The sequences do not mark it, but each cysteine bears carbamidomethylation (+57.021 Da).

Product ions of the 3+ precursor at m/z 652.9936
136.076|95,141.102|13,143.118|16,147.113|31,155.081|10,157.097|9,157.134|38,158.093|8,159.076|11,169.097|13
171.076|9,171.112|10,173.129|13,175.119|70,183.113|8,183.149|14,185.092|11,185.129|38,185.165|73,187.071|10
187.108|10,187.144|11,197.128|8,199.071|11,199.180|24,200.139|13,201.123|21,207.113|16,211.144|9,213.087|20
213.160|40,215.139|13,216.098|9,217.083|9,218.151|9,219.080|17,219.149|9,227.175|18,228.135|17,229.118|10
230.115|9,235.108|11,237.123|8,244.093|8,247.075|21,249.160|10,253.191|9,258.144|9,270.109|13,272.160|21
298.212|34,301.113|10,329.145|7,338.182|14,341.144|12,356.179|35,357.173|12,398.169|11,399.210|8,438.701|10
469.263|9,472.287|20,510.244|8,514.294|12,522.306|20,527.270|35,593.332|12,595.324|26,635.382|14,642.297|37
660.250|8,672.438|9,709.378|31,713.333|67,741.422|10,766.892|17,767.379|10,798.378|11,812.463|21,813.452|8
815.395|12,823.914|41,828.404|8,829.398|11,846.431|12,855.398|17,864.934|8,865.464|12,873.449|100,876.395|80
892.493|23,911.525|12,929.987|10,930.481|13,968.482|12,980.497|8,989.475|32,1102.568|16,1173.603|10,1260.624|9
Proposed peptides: {"IGPDQWSALLYADQSHR": "99%"}
Modified residues: none
Formula: C87H129N25O27
Theoretical neutral mass: 1955.9490 Da
Precursor mass error: +5.1 ppm
Explained intensity: 34%
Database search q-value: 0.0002
Protein match: Regulation of longevity by E3 ubiquitin-protein ligase (rle-1, O45962)
Location: 293-309
Protein's organism: Caenorhabditis elegans
Observed mass: 1955.959 Da
Order taken from the database: I1-G2, P3-W6, S15-H16
Assigned peaks:
  136.076 Y immonium
  143.118 a2
  158.093 y1-17
  171.112 b2
  175.119 y1
  270.109 int(GPD)
  272.160 int(SAL)
  298.212 int(ALL)
  341.144 int(PDQ)
  357.173 y6^2+
  398.169 int(GPDQ)
  399.210 y3
  438.701 y7^2+
  510.244 y4-17
  527.270 y4
  642.297 y5
  713.333 y6
  855.398 b8
  876.395 y7
  968.482 b9
  989.475 y8
  1102.568 y9
  1173.603 y10
  1260.624 y11

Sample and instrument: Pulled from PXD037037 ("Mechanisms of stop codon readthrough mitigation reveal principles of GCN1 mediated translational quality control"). Species listed for the study: Caenorhabditis elegans and Homo sapiens. Proteins were cut into peptides with trypsin. Spectra from Q Exactive HF, fragmentation method HCD.